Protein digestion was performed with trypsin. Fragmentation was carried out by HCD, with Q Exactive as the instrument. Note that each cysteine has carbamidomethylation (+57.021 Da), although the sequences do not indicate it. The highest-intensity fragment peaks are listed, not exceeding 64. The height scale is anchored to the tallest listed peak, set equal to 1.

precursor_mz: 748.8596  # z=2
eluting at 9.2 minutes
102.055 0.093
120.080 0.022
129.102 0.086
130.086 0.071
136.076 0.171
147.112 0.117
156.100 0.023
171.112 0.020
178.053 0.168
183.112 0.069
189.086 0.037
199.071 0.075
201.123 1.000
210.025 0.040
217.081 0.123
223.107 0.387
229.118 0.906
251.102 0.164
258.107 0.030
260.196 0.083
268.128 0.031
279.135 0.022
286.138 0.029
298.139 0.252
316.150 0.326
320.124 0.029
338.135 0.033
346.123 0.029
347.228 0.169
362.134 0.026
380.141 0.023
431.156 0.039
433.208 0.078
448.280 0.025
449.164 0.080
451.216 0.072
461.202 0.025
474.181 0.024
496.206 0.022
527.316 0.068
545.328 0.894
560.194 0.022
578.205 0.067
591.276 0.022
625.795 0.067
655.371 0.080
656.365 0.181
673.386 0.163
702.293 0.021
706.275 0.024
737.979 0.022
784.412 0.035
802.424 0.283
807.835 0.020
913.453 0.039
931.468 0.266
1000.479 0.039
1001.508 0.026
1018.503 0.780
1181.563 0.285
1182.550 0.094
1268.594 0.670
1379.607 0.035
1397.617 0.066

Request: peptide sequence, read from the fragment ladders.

Precursor m/z = 748.8596, charge = 2+, neutral mass = 1495.705 Da.

We read the y series from the C-terminus, starting from water plus a proton (19.018):
y1 147.112: +128.094 = K
y2 260.196: +113.084 = L/I
y3 347.228: +87.032 = S
y4 448.280: +101.052 = T
y5 545.328: +97.048 = P
y6 673.386: +128.058 = Q
y7 802.424: +129.038 = E
y8 931.468: +129.044 = E
y9 1018.503: +87.035 = S
y10 1181.563: +163.060 = Y
y11 1268.594: +87.031 = S
Delta mass, final y ion to intact peptide (MH+): 228.12 = tentatively D + L/I, or E + V, order unknown

b series, N-terminal residue first, counted from a proton (1.007):
b2 229.118: +228.111 = tentatively D + L/I, or E + V, or M + P, order unknown
b3 316.150: +87.032 = S

Partial sequence: [228.111]SYSEEQPTSLK. L = Leu or Ile.

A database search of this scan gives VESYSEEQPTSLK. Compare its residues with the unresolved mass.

Gap 228.111 -> VE (228.111)
The peptide's calculated mass is 1495.704 Da.

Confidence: 99%
Marked peaks:
102.055: E immonium
129.102: y1-18
130.086: y1-17
136.076: Y immonium
147.112: y1
189.086: internal TS
199.071: internal ES-18
201.123: a2
217.081: internal ES
223.107: internal SY-28
229.118: b2
251.102: internal SY
258.107: internal EQ
260.196: y2
268.128: internal PTS-18
286.138: internal PTS
298.139: b3-18
316.150: b3
320.124: internal SYS-18
338.135: internal SYS
346.123: internal SEE
347.228: y3
362.134: internal ESY-18
380.141: internal ESY
448.280: y4
461.202: b4-18
474.181: internal SEEQ
527.316: y5-18
545.328: y5
625.795: y11-18(2+)
655.371: y6-18
656.365: y6-17
673.386: y6
784.412: y7-18
802.424: y7
913.453: y8-18
931.468: y8
1018.503: y9
1181.563: y10
1268.594: y11